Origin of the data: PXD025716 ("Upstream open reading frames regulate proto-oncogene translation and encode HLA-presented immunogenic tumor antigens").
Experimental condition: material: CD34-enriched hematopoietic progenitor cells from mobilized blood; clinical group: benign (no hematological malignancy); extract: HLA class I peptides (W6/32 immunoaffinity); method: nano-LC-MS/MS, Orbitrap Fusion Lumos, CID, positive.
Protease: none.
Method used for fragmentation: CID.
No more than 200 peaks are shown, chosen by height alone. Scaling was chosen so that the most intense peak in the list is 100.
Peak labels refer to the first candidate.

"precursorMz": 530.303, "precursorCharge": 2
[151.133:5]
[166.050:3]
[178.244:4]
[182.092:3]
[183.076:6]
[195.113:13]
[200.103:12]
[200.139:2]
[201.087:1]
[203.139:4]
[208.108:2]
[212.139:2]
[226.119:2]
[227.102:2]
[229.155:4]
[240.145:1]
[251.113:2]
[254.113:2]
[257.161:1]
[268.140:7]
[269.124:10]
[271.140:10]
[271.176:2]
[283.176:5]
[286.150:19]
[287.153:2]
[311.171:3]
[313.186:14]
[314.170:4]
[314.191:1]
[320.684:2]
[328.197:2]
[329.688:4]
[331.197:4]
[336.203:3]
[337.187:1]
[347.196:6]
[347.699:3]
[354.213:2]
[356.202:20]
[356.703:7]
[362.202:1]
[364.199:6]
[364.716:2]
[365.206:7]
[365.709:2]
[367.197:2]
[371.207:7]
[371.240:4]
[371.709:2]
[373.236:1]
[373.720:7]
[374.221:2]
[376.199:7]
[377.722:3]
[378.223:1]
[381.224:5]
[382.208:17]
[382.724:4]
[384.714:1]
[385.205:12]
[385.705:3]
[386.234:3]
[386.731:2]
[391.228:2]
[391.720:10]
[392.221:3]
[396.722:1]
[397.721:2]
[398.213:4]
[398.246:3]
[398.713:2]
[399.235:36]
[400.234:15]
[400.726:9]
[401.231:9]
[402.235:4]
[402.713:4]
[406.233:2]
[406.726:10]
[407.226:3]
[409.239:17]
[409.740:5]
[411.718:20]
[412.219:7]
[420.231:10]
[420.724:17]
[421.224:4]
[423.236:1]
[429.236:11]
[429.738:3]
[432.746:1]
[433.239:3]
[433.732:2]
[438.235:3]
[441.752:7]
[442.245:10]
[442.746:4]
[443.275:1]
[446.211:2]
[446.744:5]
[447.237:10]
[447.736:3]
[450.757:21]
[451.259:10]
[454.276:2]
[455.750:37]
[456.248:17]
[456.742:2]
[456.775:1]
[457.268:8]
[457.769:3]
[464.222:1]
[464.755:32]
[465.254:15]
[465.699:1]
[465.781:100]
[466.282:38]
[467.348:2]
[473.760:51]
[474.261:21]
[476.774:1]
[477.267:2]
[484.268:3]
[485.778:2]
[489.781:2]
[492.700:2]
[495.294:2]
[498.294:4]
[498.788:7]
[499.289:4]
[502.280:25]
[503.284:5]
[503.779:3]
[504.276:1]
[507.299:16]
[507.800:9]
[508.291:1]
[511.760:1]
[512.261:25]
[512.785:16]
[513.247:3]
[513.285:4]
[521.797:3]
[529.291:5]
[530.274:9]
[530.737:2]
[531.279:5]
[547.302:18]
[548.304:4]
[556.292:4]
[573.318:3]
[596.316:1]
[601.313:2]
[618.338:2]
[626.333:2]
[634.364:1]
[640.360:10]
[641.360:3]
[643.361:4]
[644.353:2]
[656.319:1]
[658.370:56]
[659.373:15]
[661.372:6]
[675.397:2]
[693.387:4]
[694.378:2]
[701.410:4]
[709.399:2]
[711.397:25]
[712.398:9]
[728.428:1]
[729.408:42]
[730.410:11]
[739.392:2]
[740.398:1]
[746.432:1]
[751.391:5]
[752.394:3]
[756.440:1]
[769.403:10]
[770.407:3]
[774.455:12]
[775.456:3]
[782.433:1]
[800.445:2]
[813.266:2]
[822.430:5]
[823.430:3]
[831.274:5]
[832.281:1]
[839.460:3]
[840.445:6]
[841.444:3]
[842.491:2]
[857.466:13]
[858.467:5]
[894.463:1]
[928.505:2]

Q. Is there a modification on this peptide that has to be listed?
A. No, none.

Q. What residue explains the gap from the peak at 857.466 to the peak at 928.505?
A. Observed 71.039, residue mass 71.037, matched to alanine (A).

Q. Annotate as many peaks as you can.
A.
| m/z | ion |
|---|---|
| 203.139 | y2+ +AL |
| 331.197 | y3+ +Q |
| 661.372 | y6+ +MKA |
| 774.455 | y7+ +I |
| 465.781 | y8++ +R |
| 286.150 | b2+ +ER |
| 399.235 | b3+ +I |
| 658.370 | b5+ +MK |
| 329.688 | b5++ |
| 729.408 | b6+ +A |
| 365.206 | b6++ |
| 857.466 | b7+ +Q |
| 429.236 | b7++ |
| 928.505 | b8+ +A |
| 464.755 | b8++ |
| 313.186 | y3-H2O+ |
| 314.170 | y3-NH3+ |
| 385.205 | y4-NH3+ |
| 457.268 | y8-NH3++ |
| 268.140 | b2-H2O+ |
| 269.124 | b2-NH3+ |
| 381.224 | b3-H2O+ |
| 382.208 | b3-NH3+ |
| 512.261 | b4-H2O+ |
| 513.247 | b4-NH3+ |
| 640.360 | b5-H2O+ |
| 320.684 | b5-H2O++ |
| 711.397 | b6-H2O+ |
| 356.202 | b6-H2O++ |
| 839.460 | b7-H2O+ |
| 840.445 | b7-NH3+ |
| 420.231 | b7-H2O++ |
| 420.724 | b7-NH3++ |
| 455.750 | b8-H2O++ |
| 371.240 | a3+ |
| 701.410 | a6+ |
| 200.103 | internal AQ |
| 200.139 | internal KA |
| 271.140 | internal AQA |
| 328.197 | internal KAQ |
| 401.231 | internal RIM |
| 287.153 | b2+ iso1 |
| 314.191 | y3-H2O+ iso1 |
| 356.703 | b6-H2O++ iso1 |
| 365.709 | b6++ iso1 |
| 400.234 | b3+ iso1 |
| 402.235 | internal RIM iso1 |
| 421.224 | b7-NH3++ iso1 |
| 429.738 | b7++ iso1 |
| 456.248 | b8-H2O++ iso1 |
| 457.769 | y8-NH3++ iso1 |
| 465.254 | b8++ iso1 |
| 466.282 | y8++ iso1 |
| 641.360 | b5-H2O+ iso1 |
| 659.373 | b5+ iso1 |
| 712.398 | b6-H2O+ iso1 |
| 730.410 | b6+ iso1 |
| 775.456 | y7+ iso1 |
| 841.444 | b7-NH3+ iso1 |
| 858.467 | b7+ iso1 |

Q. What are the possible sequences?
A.
#1 ERIMKAQAL [secure]

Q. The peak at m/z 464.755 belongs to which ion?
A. The peak at m/z 464.755 belongs to b8++, i.e. the first 8 residues (ERIMKAQA), charge 2+.

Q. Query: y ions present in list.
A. y2, y3, y6, y7 and y8.

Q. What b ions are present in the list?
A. b2, b3, b5, b6, b7 and b8.